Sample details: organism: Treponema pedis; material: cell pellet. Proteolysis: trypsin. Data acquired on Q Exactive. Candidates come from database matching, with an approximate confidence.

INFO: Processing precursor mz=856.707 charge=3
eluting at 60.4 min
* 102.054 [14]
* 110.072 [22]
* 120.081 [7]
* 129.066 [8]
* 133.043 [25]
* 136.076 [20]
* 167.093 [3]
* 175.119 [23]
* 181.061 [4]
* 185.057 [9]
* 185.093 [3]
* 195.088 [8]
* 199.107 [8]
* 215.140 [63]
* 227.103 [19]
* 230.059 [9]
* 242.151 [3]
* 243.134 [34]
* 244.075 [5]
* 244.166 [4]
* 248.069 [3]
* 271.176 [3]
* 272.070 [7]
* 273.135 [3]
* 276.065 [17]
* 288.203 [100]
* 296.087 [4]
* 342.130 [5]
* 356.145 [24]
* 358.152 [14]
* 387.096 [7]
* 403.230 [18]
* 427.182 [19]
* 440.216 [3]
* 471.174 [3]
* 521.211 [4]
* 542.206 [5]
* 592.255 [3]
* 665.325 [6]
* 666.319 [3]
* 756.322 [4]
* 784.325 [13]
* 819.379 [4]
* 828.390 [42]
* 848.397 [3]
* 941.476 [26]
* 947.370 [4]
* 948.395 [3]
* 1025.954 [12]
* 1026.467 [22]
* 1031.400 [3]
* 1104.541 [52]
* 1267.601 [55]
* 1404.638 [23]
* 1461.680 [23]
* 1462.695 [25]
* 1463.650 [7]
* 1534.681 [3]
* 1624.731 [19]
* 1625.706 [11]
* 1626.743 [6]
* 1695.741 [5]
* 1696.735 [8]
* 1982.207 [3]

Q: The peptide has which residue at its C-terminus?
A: R (arginine).

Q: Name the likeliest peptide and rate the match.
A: IEC[+57.0215]DPEEAYGHYYIYFDDLR (99%)

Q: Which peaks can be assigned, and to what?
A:
| m/z | ion |
|---|---|
| 102.054 | immonium E |
| 110.072 | immonium H |
| 120.081 | immonium F |
| 133.043 | immonium C(cam) |
| 136.076 | immonium Y |
| 167.093 | GH-28 internal |
| 175.119 | y1 |
| 195.088 | GH internal |
| 199.107 | PE-28 internal |
| 215.140 | a2 |
| 227.103 | PE internal |
| 243.134 | b2 |
| 248.069 | C[+57.0215]D-28 internal |
| 271.176 | y2-17 |
| 276.065 | C[+57.0215]D internal |
| 288.203 | y2 |
| 342.130 | DPE internal |
| 356.145 | PEE internal |
| 358.152 | YGH internal |
| 403.230 | y3 |
| 427.182 | PEEA internal |
| 440.216 | YYI internal |
| 471.174 | DPEE internal |
| 521.211 | YGHY internal |
| 665.325 | y5 |
| 828.390 | y6 |
| 848.397 | y13(2+) |
| 941.476 | y7 |
| 1025.954 | y16(2+) |
| 1104.541 | y8 |
| 1267.601 | y9 |
| 1461.680 | y11 |
| 1462.695 | y11 M+1 |
| 1624.731 | y12 |

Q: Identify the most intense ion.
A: For m/z 288.203, the assignment is y2: the last 2 residues (LR), charge 1+.